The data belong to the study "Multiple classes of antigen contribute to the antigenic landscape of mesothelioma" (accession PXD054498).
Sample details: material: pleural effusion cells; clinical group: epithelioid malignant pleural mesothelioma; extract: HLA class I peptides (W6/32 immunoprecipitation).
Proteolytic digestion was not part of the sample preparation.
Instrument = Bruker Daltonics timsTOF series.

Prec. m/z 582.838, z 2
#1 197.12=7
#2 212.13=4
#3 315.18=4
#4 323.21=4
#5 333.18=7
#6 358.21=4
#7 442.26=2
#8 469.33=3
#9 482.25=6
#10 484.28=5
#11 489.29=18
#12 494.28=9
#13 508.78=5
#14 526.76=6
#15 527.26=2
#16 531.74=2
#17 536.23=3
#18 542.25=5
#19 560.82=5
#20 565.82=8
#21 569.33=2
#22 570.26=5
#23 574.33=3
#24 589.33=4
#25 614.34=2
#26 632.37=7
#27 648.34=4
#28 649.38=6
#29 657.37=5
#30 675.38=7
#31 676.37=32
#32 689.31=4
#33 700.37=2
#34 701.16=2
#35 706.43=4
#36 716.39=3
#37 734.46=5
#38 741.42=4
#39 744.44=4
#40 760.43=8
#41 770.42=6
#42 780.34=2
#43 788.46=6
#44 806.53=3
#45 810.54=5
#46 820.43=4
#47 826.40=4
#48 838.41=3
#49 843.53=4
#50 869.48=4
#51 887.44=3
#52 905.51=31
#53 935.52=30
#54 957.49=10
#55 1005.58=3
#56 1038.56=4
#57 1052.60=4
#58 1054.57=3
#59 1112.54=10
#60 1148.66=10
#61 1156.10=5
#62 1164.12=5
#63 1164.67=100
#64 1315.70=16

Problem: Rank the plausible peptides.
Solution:
#1 KTFLWKTQL	confident

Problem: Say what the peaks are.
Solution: 1164.67 (prec); 676.37 (b5); 905.51 (b7); 935.52 (y7); 489.29 (y4); 675.38 (y5); 788.46 (y6); 657.37 (y5-H2O); 508.78 (b8-NH3++); 212.13 (b2-H2O); 358.21 (int(KTQ)); 574.33 (prec-NH3++)

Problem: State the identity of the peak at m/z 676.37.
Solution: m/z 676.37 is assigned as b5, that is, the first 5 residues (KTFLW), charge 1+.

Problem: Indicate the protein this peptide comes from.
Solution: Zinc finger protein 90 homolog (ZFP90, Q8TF47), residues 261 to 269.

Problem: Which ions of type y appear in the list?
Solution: y4, y5, y6 and y7.

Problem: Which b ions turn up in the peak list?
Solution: b5 and b7.